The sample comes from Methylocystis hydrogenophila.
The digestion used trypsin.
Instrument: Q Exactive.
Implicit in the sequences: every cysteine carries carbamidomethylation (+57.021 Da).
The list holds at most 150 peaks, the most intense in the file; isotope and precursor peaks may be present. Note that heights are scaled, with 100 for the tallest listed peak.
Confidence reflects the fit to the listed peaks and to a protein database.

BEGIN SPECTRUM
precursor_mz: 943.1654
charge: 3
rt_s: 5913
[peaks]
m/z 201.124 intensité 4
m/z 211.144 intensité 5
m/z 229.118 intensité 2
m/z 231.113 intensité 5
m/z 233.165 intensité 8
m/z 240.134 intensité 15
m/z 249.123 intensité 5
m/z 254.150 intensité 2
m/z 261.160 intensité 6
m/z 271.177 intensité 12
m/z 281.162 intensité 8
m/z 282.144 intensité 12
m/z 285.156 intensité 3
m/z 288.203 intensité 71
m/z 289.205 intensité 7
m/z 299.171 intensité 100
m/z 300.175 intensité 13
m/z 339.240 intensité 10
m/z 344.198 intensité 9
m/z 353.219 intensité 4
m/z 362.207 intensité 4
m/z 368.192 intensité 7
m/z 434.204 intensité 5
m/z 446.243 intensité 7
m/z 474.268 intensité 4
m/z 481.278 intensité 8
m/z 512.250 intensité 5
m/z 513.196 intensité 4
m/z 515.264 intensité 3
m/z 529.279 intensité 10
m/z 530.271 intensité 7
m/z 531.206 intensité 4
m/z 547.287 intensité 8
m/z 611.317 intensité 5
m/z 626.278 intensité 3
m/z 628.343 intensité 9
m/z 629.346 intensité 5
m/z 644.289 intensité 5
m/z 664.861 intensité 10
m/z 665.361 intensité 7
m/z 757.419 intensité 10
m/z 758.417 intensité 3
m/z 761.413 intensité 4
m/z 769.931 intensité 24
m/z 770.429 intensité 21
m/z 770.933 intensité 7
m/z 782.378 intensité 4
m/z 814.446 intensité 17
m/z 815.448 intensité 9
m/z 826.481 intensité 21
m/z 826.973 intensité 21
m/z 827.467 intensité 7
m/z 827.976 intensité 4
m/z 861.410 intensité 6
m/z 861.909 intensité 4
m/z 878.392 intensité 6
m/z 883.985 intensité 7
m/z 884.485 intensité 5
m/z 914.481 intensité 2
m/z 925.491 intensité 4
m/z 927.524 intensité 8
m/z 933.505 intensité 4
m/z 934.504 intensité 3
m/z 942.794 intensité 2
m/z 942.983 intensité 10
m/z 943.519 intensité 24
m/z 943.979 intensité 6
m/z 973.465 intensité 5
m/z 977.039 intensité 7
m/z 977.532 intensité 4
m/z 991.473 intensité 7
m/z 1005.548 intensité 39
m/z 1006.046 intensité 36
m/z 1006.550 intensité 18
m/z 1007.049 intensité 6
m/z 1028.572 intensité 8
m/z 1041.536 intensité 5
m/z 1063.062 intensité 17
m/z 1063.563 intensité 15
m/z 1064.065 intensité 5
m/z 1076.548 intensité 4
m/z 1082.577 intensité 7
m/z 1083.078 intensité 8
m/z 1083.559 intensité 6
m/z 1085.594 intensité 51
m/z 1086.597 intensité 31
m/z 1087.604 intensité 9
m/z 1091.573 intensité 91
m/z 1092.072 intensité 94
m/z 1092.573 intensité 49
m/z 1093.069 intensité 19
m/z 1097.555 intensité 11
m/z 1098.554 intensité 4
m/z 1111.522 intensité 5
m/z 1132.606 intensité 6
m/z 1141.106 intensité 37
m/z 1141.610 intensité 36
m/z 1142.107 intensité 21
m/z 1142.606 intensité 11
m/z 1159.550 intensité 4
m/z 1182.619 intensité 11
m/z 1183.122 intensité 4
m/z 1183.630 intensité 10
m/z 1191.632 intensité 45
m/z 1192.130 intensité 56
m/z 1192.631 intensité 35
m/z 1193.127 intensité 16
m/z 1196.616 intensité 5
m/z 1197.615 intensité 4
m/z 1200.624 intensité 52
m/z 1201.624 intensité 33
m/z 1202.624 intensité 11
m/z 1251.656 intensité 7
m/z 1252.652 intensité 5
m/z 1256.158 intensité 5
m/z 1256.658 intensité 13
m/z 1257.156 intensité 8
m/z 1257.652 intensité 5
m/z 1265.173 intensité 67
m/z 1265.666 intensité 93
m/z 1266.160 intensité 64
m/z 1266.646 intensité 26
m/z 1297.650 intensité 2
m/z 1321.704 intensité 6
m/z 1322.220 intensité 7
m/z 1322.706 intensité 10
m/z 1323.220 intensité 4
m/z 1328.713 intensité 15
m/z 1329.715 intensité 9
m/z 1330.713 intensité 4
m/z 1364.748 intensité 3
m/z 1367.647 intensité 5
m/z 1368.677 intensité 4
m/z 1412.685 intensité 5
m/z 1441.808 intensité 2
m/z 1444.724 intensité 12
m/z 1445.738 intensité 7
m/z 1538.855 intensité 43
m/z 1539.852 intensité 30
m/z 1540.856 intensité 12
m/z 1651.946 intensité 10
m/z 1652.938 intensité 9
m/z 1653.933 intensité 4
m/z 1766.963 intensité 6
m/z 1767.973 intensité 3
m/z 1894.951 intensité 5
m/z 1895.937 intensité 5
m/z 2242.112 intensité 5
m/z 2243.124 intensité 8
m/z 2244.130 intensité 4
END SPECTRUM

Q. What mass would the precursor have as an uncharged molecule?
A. Computed: 2826.474 Da. Method: (m/z − 1.00728) × 3.

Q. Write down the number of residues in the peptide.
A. Its length is 28 residues.

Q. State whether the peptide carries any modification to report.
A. No, none to report.

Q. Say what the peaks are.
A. [(288.20, "y2+ +IR"), (474.27, "y4+ +AD"), (757.42, "y7+ +PSV"), (814.45, "y8+ +G"), (927.52, "y9+ +L"), (1028.57, "y10+ +T"), (1085.59, "y11+ +G"), (1200.62, "y12+ +D"), (1328.71, "y13+ +K"), (664.86, "y13++"), (1441.81, "y14+ +I"), (1538.86, "y15+ +P"), (769.93, "y15++"), (1651.95, "y16+ +L"), (826.48, "y16++"), (1766.96, "y17+ +D"), (883.99, "y17++"), (977.04, "y19++ +SV"), (1005.55, "y20++ +G"), (1063.06, "y21++ +D"), (1091.57, "y22++ +G"), (1141.11, "y23++ +V"), (1191.63, "y24++ +T"), (1265.17, "y25++ +F"), (1321.70, "y26++ +I"), (299.17, "b3+ +NAI"), (446.24, "b4+ +F"), (547.29, "b5+ +T"), (1182.62, "y12-H2O+"), (761.41, "y15-NH3++"), (1082.58, "y22-H2O++"), (1132.61, "y23-NH3++"), (1256.16, "y25-H2O++"), (1256.66, "y25-NH3++"), (281.16, "b3-H2O+"), (282.14, "b3-NH3+"), (529.28, "b5-H2O+"), (628.34, "b6-H2O+"), (1368.68, "b14-H2O+"), (271.18, "a3+"), (201.12, "internal-TV"), (211.14, "internal-LP"), (229.12, "internal-DL"), (231.11, "internal-FT-H2O"), (233.17, "internal-IF-CO"), (249.12, "internal-FT"), (261.16, "internal-IF"), (339.24, "internal-PIK"), (344.20, "internal-IFT-H2O"), (362.21, "internal-IFT"), (289.21, "y2+ isotope"), (300.18, "b3+ isotope"), (629.35, "b6-H2O+ isotope"), (665.36, "y13++ isotope"), (758.42, "y7+ isotope"), (770.43, "y15++ isotope"), (770.93, "y15++ 2nd isotope"), (815.45, "y8+ isotope"), (884.49, "y17++ isotope"), (977.53, "y19++ isotope"), (1006.05, "y20++ isotope"), (1006.55, "y20++ 2nd isotope"), (1007.05, "y20++ 3rd isotope"), (1063.56, "y21++ isotope"), (1064.07, "y21++ 2nd isotope"), (1083.08, "y22-H2O++ isotope"), (1086.60, "y11+ isotope"), (1087.60, "y11+ 2nd isotope"), (1092.07, "y22++ isotope"), (1092.57, "y22++ 2nd isotope"), (1093.07, "y22++ 3rd isotope"), (1141.61, "y23++ isotope"), (1142.11, "y23++ 2nd isotope"), (1142.61, "y23++ 3rd isotope"), (1183.63, "y12-H2O+ isotope"), (1192.13, "y24++ isotope"), (1192.63, "y24++ 2nd isotope"), (1193.13, "y24++ 3rd isotope"), (1201.62, "y12+ isotope"), (1202.62, "y12+ 2nd isotope"), (1257.16, "y25-NH3++ isotope"), (1257.65, "y25-NH3++ 2nd isotope"), (1265.67, "y25++ isotope"), (1266.16, "y25++ 2nd isotope"), (1329.72, "y13+ isotope"), (1330.71, "y13+ 2nd isotope"), (1539.85, "y15+ isotope"), (1540.86, "y15+ 2nd isotope"), (1652.94, "y16+ isotope"), (1653.93, "y16+ 2nd isotope"), (1767.97, "y17+ isotope")]

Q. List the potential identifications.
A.
1) NAIFTVGDGSVDLPIKDGTLGPSVADIR - 0.99

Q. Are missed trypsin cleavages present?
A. 1; cleavage was missed after K16.